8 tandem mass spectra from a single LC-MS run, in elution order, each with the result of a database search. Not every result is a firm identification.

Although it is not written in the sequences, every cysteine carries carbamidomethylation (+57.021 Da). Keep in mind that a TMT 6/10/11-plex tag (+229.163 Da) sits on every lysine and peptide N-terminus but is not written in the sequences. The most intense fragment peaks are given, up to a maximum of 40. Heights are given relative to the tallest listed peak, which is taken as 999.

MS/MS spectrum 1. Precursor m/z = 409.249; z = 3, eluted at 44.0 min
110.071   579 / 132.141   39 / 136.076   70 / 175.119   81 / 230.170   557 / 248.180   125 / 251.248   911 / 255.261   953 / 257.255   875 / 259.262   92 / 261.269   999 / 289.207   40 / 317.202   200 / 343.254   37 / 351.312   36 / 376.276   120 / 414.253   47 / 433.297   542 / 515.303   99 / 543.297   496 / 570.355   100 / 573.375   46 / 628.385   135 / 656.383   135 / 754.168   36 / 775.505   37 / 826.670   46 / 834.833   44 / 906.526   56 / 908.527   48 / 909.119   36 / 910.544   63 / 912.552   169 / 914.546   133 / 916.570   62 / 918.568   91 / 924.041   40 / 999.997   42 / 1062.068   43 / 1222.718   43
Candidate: SPELHGK
Estimated confidence: 90%
Annotation:
m/z 110.071: Imm-H
m/z 230.170: cleaved tag
m/z 289.207: a1
m/z 317.202: b1
m/z 376.276: y1
m/z 414.253: b2
m/z 433.297: y2
m/z 515.303: a3
m/z 543.297: b3
m/z 570.355: y3
m/z 628.385: a4
m/z 656.383: b4

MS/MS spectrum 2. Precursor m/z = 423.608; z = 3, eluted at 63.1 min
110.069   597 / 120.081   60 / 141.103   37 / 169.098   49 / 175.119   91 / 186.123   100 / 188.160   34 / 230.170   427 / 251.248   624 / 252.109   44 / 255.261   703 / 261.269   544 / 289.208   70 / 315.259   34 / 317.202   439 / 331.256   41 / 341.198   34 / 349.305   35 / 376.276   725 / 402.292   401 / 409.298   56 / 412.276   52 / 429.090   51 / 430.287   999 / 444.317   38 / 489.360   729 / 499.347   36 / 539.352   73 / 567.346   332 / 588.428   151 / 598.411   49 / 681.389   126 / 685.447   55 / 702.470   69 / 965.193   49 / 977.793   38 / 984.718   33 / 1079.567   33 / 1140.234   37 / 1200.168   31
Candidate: SIHNVIK
Estimated confidence: 95%
Annotation:
m/z 230.170: cleaved tag
m/z 252.109: HN internal
m/z 289.208: a1
m/z 317.202: b1
m/z 341.198: b4++
m/z 376.276: y1
m/z 402.292: a2
m/z 412.276: b2-H2O
m/z 430.287: b2
m/z 489.360: y2
m/z 539.352: a3
m/z 567.346: b3
m/z 588.428: y3
m/z 681.389: b4
m/z 685.447: y4-NH3
m/z 702.470: y4

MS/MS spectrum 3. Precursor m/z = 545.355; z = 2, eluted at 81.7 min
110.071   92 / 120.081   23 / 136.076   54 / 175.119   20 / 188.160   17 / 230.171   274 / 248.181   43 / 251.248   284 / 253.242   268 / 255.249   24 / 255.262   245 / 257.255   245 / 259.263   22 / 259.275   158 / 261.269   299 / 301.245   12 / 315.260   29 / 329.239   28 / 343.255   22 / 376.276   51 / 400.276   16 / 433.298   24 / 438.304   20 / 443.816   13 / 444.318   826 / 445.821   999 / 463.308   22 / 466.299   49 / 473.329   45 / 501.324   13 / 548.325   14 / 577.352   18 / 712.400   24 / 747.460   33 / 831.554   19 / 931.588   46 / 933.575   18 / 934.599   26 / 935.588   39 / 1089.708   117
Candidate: LGIGGSK
Estimated confidence: 75%
Lower-ranked matches: another sequence or form, probability 25%
Annotation:
m/z 230.171: cleaved tag
m/z 315.260: a1
m/z 343.255: b1
m/z 376.276: y1
m/z 400.276: b2
m/z 463.308: y2
m/z 577.352: y4
m/z 747.460: y6
m/z 1089.708: prec

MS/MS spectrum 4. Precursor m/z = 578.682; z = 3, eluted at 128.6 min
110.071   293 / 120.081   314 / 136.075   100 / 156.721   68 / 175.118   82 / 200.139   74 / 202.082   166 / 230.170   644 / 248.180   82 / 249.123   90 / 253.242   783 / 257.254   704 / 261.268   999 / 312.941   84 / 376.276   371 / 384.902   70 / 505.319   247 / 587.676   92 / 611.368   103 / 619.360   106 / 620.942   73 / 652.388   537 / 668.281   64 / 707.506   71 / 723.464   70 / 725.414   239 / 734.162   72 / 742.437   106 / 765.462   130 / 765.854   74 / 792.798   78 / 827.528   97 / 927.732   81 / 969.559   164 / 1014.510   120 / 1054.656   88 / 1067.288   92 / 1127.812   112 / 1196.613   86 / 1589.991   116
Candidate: RLENLNLFEK
Estimated confidence: 90%
Annotation:
m/z 120.081: Imm-F
m/z 230.170: cleaved tag
m/z 376.276: y1
m/z 505.319: y2
m/z 611.368: b3-NH3
m/z 652.388: y3
m/z 725.414: b4-NH3
m/z 742.437: b4
m/z 765.462: y4
m/z 969.559: b6

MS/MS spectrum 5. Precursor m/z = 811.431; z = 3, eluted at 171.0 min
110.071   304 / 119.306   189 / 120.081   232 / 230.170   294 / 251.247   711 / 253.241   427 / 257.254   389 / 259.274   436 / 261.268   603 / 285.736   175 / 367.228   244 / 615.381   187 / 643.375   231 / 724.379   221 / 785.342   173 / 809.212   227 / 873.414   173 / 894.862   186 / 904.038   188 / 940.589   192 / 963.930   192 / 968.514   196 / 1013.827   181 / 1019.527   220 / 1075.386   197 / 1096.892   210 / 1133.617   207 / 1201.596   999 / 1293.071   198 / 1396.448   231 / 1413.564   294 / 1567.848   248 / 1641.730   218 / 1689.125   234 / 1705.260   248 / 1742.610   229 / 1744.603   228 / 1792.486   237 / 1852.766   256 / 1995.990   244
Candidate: no peptide assigned

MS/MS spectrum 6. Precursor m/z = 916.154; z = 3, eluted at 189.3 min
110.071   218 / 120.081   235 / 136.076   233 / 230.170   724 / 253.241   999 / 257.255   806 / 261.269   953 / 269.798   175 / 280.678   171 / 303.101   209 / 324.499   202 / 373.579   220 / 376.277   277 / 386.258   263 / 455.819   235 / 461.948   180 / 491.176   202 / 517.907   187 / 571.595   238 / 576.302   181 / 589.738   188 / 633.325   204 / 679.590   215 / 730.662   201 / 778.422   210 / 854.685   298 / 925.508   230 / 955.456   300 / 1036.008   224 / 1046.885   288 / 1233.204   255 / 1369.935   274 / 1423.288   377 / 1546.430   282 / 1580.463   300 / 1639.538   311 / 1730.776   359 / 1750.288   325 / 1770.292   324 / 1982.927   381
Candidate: unknown

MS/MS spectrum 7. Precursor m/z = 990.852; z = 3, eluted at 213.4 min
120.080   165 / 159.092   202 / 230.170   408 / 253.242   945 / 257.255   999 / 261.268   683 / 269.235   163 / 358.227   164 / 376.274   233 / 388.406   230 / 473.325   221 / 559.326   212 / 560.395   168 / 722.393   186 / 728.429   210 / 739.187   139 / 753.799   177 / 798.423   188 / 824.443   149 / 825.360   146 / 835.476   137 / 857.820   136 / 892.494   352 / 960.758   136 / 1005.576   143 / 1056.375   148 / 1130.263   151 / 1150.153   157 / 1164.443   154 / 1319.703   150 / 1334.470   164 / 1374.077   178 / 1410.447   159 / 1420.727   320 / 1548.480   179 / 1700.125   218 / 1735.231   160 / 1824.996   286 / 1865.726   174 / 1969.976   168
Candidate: SIEYLGLWQCGIGNTSIFDNPK
Estimated confidence: 90%
Annotation:
m/z 120.080: Imm-F
m/z 159.092: Imm-W
m/z 230.170: cleaved tag
m/z 376.274: y1
m/z 473.325: y2
m/z 559.326: b3
m/z 722.393: b4
m/z 835.476: b5
m/z 892.494: b6
m/z 1005.576: b7
m/z 1319.703: b9

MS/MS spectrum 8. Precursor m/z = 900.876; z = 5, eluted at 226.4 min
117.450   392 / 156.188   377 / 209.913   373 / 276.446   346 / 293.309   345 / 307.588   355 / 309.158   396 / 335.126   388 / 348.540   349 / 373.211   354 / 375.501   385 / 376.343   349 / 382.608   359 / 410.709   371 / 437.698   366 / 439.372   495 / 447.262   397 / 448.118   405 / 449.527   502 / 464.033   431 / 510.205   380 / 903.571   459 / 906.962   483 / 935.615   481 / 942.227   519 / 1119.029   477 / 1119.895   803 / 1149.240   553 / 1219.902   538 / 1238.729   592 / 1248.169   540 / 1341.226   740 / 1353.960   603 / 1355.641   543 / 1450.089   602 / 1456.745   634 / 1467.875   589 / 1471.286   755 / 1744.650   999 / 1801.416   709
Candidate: no confident match

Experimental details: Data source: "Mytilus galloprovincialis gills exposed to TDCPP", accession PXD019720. Organism: Mytilus galloprovincialis. Experimental condition: run type: fraction series; material: gills; mixed conditions: control, solvent control (acetone) and TDCPP 10 µg/L at 7 and 28 days; extract: high pH reversed-phase peptide fraction; fraction: fraction 7. The sample was digested using trypsin. Acquisition instrument: LTQ Orbitrap Elite.